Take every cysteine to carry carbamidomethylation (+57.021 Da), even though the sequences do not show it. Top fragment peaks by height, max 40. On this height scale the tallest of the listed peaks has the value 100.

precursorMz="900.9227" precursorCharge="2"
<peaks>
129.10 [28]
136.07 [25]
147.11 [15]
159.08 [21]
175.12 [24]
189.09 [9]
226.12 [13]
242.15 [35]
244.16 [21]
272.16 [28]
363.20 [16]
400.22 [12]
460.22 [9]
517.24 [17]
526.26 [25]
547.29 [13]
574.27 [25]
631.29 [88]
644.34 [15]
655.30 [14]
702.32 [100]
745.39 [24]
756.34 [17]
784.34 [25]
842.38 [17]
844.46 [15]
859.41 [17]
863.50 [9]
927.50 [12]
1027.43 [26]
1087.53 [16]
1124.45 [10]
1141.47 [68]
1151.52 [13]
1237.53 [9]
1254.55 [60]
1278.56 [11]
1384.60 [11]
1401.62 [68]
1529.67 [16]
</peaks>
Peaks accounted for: 175.12 = y1 +R, 363.20 = y3 +TS, 526.26 = y4 +Y, 655.30 = y5 +E, 784.34 = y6 +E, 1027.43 = y8 +NE, 1141.47 = y9 +N, 1254.55 = y10 +L, 1401.62 = y11 +F, 1529.67 = y12 +Q, 159.08 = b2 +SA, 272.16 = b3 +I, 400.22 = b4 +Q, 547.29 = b5 +F, 1124.45 = y9-NH3, 1237.53 = y10-NH3, 1384.60 = y11-NH3, 756.34 = y12-H2O++, 244.16 = a3, 189.09 = TS internal, 242.15 = IQ internal, 136.07 = imm. Y
Best match: SAIQFLNNEEEYTSR
Estimated probability: 99%
Also possible: -
Mods: none
Elemental formula: C77H117N21O29
Mass error: -1.0 ppm
Share of listed intensity explained: 55%
Bonds covered: 11 of 14
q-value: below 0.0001
Protein's organism: Sparus aurata
Neutral mass: 1799.831 Da
Residues the ladder does not order: S1-A2, N8-E9, T13-S14

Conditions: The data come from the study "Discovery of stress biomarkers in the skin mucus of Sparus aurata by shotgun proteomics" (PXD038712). Species sampled: Sparus aurata. Proteins were proteolysed with trypsin. Instrument of acquisition: Q Exactive.